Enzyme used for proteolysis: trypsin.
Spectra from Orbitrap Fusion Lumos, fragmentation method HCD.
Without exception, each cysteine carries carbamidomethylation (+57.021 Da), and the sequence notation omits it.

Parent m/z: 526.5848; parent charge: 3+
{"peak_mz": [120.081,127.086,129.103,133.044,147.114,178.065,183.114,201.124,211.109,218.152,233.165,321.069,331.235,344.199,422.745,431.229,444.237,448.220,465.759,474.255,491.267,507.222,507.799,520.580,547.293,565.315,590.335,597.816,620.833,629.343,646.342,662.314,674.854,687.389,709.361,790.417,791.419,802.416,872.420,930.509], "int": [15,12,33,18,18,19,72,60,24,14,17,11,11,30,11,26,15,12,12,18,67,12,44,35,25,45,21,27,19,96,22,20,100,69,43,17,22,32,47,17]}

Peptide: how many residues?
Number of residues: 13.

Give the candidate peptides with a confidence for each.
CCQDGLTRLPMAR
Chance of being right: 99%
Close rivals: none found

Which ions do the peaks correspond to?
133.044 = a1 | 321.069 = b2 | 422.745 = y7(2+) | 474.255 = y4 | 507.799 = y9(2+) | 520.580 = parent-H2O(3+) | 565.315 = y10(2+) | 620.833 = y11-NH3(2+) | 629.343 = y11(2+) | 709.361 = y12(2+)
Probable second peptide in the scan: EVGPTYKDPVCLAK, charge 3, m/z 526.27; its peaks: 147.114 = y1 | 218.152 = y2 | 331.235 = y3 | 491.267 = y4 | 590.335 = y5 | 687.389 = y6 | 802.416 = y7 | 930.509 = y8